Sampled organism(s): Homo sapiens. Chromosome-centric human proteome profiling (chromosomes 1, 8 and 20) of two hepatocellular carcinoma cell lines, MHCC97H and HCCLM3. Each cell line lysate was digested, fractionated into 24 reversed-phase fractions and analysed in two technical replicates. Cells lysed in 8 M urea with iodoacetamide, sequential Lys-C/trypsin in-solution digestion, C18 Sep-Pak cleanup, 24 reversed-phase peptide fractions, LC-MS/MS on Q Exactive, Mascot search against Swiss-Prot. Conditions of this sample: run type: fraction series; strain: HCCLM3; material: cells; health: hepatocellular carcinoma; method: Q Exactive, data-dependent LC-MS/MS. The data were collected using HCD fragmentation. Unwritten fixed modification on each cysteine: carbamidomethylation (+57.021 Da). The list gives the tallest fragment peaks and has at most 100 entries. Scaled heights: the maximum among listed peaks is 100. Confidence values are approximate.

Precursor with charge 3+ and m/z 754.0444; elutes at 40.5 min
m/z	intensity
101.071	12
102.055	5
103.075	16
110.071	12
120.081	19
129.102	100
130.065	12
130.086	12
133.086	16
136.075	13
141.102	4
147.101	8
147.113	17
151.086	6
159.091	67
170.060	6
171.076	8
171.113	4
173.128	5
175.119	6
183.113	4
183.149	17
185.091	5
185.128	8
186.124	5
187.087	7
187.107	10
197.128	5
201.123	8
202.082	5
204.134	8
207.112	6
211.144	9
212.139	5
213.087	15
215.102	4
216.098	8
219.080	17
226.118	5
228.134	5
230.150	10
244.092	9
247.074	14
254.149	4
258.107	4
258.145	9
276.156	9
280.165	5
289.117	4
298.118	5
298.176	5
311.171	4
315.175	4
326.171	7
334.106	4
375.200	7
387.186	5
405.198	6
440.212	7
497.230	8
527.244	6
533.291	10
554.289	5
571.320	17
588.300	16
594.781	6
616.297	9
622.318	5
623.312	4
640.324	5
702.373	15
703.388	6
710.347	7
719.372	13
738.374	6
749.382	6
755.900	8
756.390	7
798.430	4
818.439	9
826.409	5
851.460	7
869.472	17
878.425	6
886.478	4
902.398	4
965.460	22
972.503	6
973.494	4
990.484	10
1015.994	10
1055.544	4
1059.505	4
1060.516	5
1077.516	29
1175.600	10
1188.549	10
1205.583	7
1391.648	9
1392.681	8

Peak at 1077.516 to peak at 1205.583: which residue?
Delta = 128.067; match: glutamine (Q) (residue mass 128.059).

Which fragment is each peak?
147.113 → y1 +K
276.156 → y2 +E
405.198 → y3 +E
533.291 → y4 +K
719.372 → y5 +W
818.439 → y6 +V
990.484 → y8 +GD
1077.516 → y9 +S
1205.583 → y10 +Q
1391.648 → y11 +W
1015.994 → y17++
230.150 → b2 +KT
756.390 → b7
869.472 → b8 +L
1055.544 → b9 +W
129.102 → y1-H2O
130.086 → y1-NH3
258.145 → y2-H2O
387.186 → y3-H2O
1059.505 → y9-H2O
1188.549 → y10-NH3
594.781 → y10-NH3++
212.139 → b2-H2O
738.374 → b7-H2O
851.460 → b8-H2O
326.171 → PDI internal
440.212 → PDIN internal
527.244 → PDINS internal
101.071 → imm. Q
102.055 → imm. E
159.091 → imm. W
1060.516 → y9-H2O 13C

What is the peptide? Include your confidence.
KTPDINSLWQSGDVWKEEK - almost certain

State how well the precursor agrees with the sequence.
The error is -2.6 ppm relative to the theoretical m/z of 754.0463.

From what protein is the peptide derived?
Sterile alpha motif domain-containing protein 9 (SAMD9, Q5K651), residues 1504 to 1522.